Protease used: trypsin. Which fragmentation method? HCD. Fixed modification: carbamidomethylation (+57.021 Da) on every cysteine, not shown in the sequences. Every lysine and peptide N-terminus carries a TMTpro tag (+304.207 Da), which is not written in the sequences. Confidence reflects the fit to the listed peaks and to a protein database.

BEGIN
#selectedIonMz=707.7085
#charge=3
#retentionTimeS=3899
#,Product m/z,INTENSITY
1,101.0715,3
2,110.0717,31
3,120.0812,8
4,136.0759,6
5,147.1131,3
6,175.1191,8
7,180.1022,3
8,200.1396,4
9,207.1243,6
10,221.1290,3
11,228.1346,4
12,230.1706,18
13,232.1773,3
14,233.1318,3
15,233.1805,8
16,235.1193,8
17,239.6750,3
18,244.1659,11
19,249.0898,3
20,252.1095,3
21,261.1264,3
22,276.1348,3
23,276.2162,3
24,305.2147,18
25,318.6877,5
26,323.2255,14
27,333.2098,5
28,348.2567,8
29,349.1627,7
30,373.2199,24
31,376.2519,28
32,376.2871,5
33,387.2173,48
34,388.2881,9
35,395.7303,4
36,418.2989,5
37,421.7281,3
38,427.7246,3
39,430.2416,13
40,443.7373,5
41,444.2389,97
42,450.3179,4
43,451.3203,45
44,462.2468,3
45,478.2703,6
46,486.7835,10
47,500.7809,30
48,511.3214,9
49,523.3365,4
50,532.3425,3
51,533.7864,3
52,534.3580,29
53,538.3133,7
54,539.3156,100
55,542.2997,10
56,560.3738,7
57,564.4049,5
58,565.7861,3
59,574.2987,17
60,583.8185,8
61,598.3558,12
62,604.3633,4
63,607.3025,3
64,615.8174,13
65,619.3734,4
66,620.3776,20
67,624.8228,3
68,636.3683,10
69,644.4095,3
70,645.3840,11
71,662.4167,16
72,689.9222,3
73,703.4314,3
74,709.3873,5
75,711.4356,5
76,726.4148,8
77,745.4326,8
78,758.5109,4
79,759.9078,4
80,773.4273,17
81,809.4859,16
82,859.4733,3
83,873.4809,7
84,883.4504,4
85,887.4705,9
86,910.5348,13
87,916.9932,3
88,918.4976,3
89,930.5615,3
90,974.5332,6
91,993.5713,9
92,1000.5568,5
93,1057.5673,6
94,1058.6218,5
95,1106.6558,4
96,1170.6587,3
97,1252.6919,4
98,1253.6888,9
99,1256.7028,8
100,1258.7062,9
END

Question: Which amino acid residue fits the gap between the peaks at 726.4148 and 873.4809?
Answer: The step is 147.0661; phenylalanine (F) has residue mass 147.0684 and matches it.

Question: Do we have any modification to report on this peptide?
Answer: Yes, the peptide bears oxidation on M7 and oxidation on M11.

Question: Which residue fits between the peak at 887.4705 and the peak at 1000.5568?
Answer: The peaks are 113.0863 apart, matching leucine or isoleucine (L/I) with residue mass 113.0841.

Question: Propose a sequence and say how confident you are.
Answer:
1) AYPHNLM[Oxidation]TFQM[Oxidation]K - 0.99

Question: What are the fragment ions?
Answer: 101.07 = immonium Q | 110.07 = immonium H | 120.08 = immonium F | 136.08 = immonium Y | 200.14 = int. NL-CO | 207.12 = int. PH-CO | 228.13 = int. NL | 233.13 = int. LM[Oxidation]-CO | 235.12 = int. PH | 249.09 = int. M[Oxidation]T | 252.11 = int. HN | 261.13 = int. LM[Oxidation] | 276.13 = int. FQ | 305.21 = tag ion | 348.26 = a1 | 349.16 = int. PHN | 376.25 = b1 | 387.22 = b4²⁺ | 444.24 = b5²⁺ | 451.32 = y1 | 462.25 = int. PHNL | 500.78 = b6²⁺ | 511.32 = a2 | 534.36 = y2-CH4SO | 539.32 = b2 | 565.79 = b7-NH3²⁺ | 574.30 = b7²⁺ | 598.36 = y2 | 615.82 = b8-H2O²⁺ | 624.82 = b8²⁺ | 636.37 = b3 | 662.42 = y3-CH4SO | 709.39 = y3-NH3 | 726.41 = y3 | 745.43 = a4 | 773.43 = b4 | 809.49 = y4-CH4SO | 859.47 = a5 | 873.48 = y4 | 887.47 = b5 | 910.53 = y5-CH4SO | 974.53 = y5 | 1000.56 = b6 | 1057.57 = y6-CH4SO | 1170.66 = y7-CH4SO

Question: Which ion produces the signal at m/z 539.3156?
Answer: Ion: b2. m/z: 539.3156. Corresponds to the first 2 residues (AY), charge 1+.